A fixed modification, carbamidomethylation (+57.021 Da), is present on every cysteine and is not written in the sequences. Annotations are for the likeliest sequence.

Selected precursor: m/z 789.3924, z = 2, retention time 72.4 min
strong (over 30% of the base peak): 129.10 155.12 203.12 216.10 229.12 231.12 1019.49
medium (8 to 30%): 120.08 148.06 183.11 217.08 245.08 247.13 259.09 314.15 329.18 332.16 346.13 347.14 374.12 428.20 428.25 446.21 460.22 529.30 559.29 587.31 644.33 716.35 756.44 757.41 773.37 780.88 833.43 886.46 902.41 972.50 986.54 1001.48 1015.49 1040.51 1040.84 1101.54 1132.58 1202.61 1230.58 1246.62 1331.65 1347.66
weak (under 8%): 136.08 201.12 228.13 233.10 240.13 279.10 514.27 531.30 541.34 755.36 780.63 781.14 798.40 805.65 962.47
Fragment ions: y2 (247.13), y7 (833.43), y8 (962.47), y9 (1019.49), y10 (1132.58), y11 (1246.62), y12 (1347.66), b2 (231.12), b3 (332.16), b4 (446.21), b5 (559.29), b9 (986.54), b11 (1202.61), b12 (1331.65), y2-H2O (229.12), y9-H2O (1001.48), b3-H2O (314.15), b4-H2O (428.20), a2 (203.12), a5 (531.30), parent-NH3(2+) (780.88), internal-TN (216.10), internal-TD (217.08), internal-NL (228.13), internal-MT (233.10), internal-DE (245.08), internal-EE (259.09), internal-TNL (329.18), internal-TDE (346.13), internal-MTN (347.14), internal-DEE (374.12), internal-LGEK (428.25), internal-MTNL (460.22)
Candidate sequences:
  VMTNLGEKLTDEEV (0.99)
Mass error: +3.0 ppm | Matched intensity: 61% | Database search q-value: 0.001 | Protein: Calmodulin isoform X1 (LOC113505800, A0A7E5WVW2) | Measured neutral mass: 1576.770 Da | Residues the ladder does not order: V1-M2, K8-L9, T10-D11, E13-V14

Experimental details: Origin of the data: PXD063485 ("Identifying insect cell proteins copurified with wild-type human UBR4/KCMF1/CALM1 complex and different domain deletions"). Sample species: Trichoplusia ni. Conditions of this sample: strain: High Five cells; material: purified recombinant human UBR4/KCMF1/CALM1 complex with copurified insect proteins; extract: HisTrap affinity and size-exclusion purification. Proteins were digested with Asp-N. The fragmentation method was HCD, and the measurements were made on Orbitrap Exploris 480.